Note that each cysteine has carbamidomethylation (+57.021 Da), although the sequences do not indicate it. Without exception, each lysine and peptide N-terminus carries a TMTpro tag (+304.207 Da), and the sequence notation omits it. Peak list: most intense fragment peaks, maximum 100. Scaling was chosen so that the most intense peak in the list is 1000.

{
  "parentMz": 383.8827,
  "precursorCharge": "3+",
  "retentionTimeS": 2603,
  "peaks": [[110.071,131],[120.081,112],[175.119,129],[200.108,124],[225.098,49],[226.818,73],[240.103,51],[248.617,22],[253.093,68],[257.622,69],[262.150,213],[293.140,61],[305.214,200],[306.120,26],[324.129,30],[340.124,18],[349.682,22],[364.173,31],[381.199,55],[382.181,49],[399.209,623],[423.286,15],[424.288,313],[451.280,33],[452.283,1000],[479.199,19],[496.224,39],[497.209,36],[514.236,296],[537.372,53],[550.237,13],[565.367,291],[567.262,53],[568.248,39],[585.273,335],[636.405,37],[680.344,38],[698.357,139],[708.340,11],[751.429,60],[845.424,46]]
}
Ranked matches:
  FLADHSR (confidence 99%)
Mods: only the fixed ones | Chemical formula: C45[13C]7H81N13[15N]2O14 | Calculated monoisotopic mass: 1148.6263 Da | Error: -0.0 ppm | Intensity explained: 94% | Cleavages seen: 6 of 6 | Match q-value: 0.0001 | Observed mass: 1148.626 Da
Matched peaks: 110.071 is immonium H; 120.081 is immonium F; 175.119 is y1; 200.108 is y3(2+); 225.098 is HS internal; 248.617 is y4-18(2+); 253.093 is DH internal; 257.622 is y4(2+); 262.150 is y2; 293.140 is y5(2+); 305.214 is intact tag; 324.129 is ADH internal; 340.124 is DHS internal; 349.682 is y6(2+); 381.199 is y3-18; 382.181 is y3-17; 399.209 is y3; 424.288 is a1; 452.283 is b1; 496.224 is y4-18; 497.209 is y4-17; 514.236 is y4; 537.372 is a2; 565.367 is b2; 567.262 is y5-18; 568.248 is y5-17; 585.273 is y5; 636.405 is b3; 680.344 is y6-18; 698.357 is y6; 751.429 is b4

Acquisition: The proteins had been digested by trypsin. MS/MS acquired on Orbitrap Fusion Lumos.